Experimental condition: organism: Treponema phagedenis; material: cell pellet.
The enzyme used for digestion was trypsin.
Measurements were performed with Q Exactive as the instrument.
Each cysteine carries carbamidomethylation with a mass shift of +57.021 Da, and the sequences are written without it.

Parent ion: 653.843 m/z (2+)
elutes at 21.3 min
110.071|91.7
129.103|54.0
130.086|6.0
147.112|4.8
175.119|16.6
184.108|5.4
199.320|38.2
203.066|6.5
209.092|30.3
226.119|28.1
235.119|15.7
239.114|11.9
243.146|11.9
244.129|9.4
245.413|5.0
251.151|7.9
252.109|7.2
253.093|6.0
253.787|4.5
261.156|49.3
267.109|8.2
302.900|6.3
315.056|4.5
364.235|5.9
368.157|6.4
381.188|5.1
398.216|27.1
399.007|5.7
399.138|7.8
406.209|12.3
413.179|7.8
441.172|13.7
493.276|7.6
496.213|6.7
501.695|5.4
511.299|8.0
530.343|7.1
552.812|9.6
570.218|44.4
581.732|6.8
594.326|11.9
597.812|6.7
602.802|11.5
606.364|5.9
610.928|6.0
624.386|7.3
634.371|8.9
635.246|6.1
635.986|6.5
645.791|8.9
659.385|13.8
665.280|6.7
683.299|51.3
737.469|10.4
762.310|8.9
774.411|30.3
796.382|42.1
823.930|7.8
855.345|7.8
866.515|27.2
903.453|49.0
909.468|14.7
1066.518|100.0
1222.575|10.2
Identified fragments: y1 at 147.112, y2 at 261.156, y3 at 398.216, y4 at 511.299, y5 at 624.386, y6 at 737.469, y7 at 866.515, y9^2+ at 552.812, b2 at 203.066, b4 at 441.172, b5 at 570.218, b6 at 683.299, b7 at 796.382, b8 at 909.468, y1-H2O at 129.103, y1-NH3 at 130.086, y2-NH3 at 244.129, y3-NH3 at 381.188, a4 at 413.179, int(TH) at 239.114, int(LH) at 251.151, int(HN) at 252.109, int(HE) at 267.109, int(LLH) at 364.235, int(THE) at 368.157, int(HEIL) at 493.276, imm(H) at 110.071
Match: SDTHEILLHNK, probability 65%; else SDTHEIILHNK, probability 30%
Neutral mass: 1305.671 Da
Probable co-eluting peptide: NKYEDEINKR/2 at m/z 654.83, with y1 at 175.119, b2 at 243.146, b3 at 406.209, y4 at 530.343, y5 at 659.385, y6 at 774.411, y7 at 903.453, y8 at 1066.518